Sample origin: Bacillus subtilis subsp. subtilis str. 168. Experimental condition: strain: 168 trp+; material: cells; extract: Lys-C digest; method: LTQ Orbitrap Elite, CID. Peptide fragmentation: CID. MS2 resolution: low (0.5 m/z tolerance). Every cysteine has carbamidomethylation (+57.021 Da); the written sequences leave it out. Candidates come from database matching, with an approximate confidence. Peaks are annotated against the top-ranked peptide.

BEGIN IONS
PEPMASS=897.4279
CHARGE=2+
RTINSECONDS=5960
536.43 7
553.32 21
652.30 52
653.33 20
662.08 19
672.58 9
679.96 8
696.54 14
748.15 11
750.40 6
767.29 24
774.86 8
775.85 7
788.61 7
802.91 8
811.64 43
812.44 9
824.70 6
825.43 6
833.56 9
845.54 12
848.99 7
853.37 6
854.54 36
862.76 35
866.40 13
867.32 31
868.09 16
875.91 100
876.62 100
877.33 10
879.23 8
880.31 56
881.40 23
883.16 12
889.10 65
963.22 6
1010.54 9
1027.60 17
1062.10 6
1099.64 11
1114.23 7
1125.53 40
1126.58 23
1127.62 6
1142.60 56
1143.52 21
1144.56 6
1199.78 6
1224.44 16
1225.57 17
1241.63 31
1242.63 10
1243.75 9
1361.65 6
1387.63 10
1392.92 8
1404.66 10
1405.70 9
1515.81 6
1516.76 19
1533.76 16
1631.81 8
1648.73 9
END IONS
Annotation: 553.32 -> y4, 652.30 -> y5 +V, 767.29 -> y6 +D, 866.40 -> y7 +V, 662.08 -> y10++ +NRW, 811.64 -> y13++ +GLE, 1027.60 -> b8, 1142.60 -> b9 +D, 1241.63 -> b10 +V, 1404.66 -> b11 +Y, 1533.76 -> b12 +E, 536.43 -> y4-NH3, 750.40 -> y6-NH3, 1010.54 -> b8-NH3, 1125.53 -> b9-NH3, 1387.63 -> b11-NH3, 1515.81 -> b12-H2O, 1516.76 -> b12-NH3, 653.33 -> y5 isotope, 1126.58 -> b9-NH3 isotope, 1143.52 -> b9 isotope, 1242.63 -> b10 isotope, 1405.70 -> b11 isotope
Sequence: [+43.0058]-EGLENRWVDVYENK (prob. 80%)